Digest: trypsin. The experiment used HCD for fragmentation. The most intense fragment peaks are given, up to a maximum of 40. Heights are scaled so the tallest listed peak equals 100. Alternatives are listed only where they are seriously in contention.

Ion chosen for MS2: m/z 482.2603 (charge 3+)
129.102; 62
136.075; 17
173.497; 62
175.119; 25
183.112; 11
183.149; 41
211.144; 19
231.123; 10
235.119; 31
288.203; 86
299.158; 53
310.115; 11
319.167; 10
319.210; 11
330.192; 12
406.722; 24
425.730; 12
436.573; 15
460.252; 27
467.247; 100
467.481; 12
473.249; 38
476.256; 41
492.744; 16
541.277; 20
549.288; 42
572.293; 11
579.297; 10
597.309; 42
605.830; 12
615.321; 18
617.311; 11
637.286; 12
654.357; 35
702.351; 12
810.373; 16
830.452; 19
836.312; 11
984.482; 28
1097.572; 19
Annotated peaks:
y1: 175.119
y2: 288.203
y4: 460.252
y5: 597.309
y5++: 299.158
y7++: 406.722
y9: 984.482
y9++: 492.744
y10: 1097.572
y10++: 549.288
y11++: 605.830
y12++: 654.357
y12+++: 436.573
b2: 235.119
b3-H2O: 330.192
b6-H2O: 615.321
b7-H2O: 702.351
b8-H2O: 830.452
p-H2O+++: 476.256
internal PI-CO: 183.149
internal PI: 211.144
internal HGD: 310.115
Hits:
1) HPIIGDSKHGDLR (0.99)
Formula: C62H101N21O19 | Precursor mass error: +0.6 ppm | Bonds covered: 9 of 12 | Precursor neutral mass: 1443.759 Da | Order not fixed by the main ion series: G5-D6, S7-K8, G10-D11